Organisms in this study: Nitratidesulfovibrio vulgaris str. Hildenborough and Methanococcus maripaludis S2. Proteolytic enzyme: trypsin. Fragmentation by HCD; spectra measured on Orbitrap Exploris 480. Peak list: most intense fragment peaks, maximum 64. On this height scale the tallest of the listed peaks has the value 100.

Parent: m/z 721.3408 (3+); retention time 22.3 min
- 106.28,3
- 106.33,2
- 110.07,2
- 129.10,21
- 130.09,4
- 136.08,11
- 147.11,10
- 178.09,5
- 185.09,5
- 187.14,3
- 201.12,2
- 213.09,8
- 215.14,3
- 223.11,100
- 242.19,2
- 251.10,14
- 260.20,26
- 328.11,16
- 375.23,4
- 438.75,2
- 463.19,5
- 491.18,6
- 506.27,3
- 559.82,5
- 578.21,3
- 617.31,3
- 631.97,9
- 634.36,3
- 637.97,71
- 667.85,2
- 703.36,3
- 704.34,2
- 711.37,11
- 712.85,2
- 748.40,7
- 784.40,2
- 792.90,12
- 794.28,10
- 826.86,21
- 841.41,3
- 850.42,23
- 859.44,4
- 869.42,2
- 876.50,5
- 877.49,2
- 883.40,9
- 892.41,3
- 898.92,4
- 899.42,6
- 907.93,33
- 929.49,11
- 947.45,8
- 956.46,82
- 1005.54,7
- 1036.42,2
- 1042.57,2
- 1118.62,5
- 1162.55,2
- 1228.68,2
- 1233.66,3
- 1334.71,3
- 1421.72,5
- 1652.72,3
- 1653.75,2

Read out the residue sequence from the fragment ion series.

Neutral mass 2161.001 Da (precursor m/z 721.3408, 3+).

y ladder, read from the C-terminal end, beginning with water plus a proton (19.018):
y1 147.11: +128.09 = K
y2 260.20: +113.09 = L/I
y3 375.23: +115.03 = D
y4 506.27: +131.04 = M
y5 634.36: +128.09 = K
y6 748.40: +114.04 = N
y7 876.50: +128.10 = K
y8 1005.54: +129.04 = E
y9 1118.62: +113.08 = L/I
y10 1233.66: +115.04 = D
y11 1334.71: +101.05 = T
y12 1421.72: +87.01 = S
Gap between the last y ion and the whole peptide (MH+): 740.29 = an unresolved gap

b ladder from the N-terminus, baseline proton = 1.007:
b2 251.10: +250.09 = a gap that fits C + F, or S + Y (order open)
b4 463.19: +212.09 = a gap that fits D + P (order open)
b5 578.21: +115.02 = D

From b 578.21, y 1421.72 and the neutral mass: 163.09 = Y

So far the sequence reads [250.09 Da][212.09 Da]DYSTDLEKNKMDLK, with masses in place of the unread parts. L = Leu or Ile.

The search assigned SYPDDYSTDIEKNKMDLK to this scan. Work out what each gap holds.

The gap of 250.09 is SY, calculated 250.095.
The gap of 212.09 is PD, calculated 212.080.
The peptide's calculated mass is 2160.989 Da.

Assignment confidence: 0.99
Assigned peaks:
223.11 → a2
956.46 → y16²⁺
637.97 → y16³⁺
907.93 → y15²⁺
260.20 → y2
850.42 → y14²⁺
129.10 → y1-H2O
328.11 → internal PDD
251.10 → b2
792.90 → y13²⁺
136.08 → immonium Y
711.37 → y12²⁺
147.11 → y1
947.45 → y16-H2O²⁺
213.09 → internal PD
1005.54 → y8
748.40 → y6
899.42 → y15-NH3²⁺
491.18 → internal YPDD
559.82 → y9²⁺
876.50 → y7
185.09 → internal PD-CO
463.19 → b4
1421.72 → y12
1118.62 → y9
130.09 → y1-NH3
375.23 → y3
898.92 → y15-H2O²⁺
1233.66 → y10
506.27 → y4
1334.71 → y11
841.41 → y14-H2O²⁺
578.21 → b5
634.36 → y5
438.75 → y7²⁺
667.85 → y11²⁺
242.19 → y2-H2O
784.40 → y13-NH3²⁺